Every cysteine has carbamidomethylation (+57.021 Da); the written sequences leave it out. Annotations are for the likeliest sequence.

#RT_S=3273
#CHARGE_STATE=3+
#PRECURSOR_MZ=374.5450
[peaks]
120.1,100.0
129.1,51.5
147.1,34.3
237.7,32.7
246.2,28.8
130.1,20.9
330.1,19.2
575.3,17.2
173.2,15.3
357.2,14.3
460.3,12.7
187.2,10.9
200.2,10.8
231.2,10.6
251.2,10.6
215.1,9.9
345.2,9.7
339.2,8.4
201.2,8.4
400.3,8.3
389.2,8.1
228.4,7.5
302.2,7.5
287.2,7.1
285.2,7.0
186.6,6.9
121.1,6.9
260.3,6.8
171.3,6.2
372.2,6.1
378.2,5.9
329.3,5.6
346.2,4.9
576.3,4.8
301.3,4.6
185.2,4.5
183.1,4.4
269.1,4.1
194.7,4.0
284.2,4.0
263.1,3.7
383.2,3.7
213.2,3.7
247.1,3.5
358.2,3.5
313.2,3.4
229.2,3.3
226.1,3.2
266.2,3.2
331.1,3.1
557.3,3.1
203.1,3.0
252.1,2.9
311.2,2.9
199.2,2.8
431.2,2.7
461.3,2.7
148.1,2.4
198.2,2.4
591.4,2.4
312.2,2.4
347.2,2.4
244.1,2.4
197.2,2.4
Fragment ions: 147.1 y1, 246.2 y2, 345.2 y3, 173.2 y3 2+, 460.3 y4, 575.3 y5, 200.2 b2, 287.2 b3, 400.3 b4, 389.2 b7 2+, 129.1 y1-H2O, 183.1 b2-NH3, 269.1 b3-H2O, 120.1 immonium F, 461.3 y4 isotope, 576.3 y5 isotope
Candidate: AKSLFDDVVK
Confidence: secure
Close rivals: -
Modified residues: none | Theoretical neutral mass: 1120.6128 Da | Error: +0.3 ppm | Matched intensity: 51% | Bonds covered: 8 of 9 | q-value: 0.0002 | From protein: DUF883 domain-containing protein (N4G62_00810, A0ABU5LLD1) | Precursor neutral mass: 1120.613 Da | Order not fixed by the main ion series: A1-K2

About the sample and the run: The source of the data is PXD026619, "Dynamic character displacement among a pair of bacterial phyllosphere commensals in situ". Species listed for the study: Rhizobium sp. Leaf68 and Sphingomonas sp. Leaf257. Proteins were cut into peptides with trypsin. The spectra come from Orbitrap Fusion, and fragmentation was by HCD. Fragment masses are of low resolution, good to about 0.5 m/z.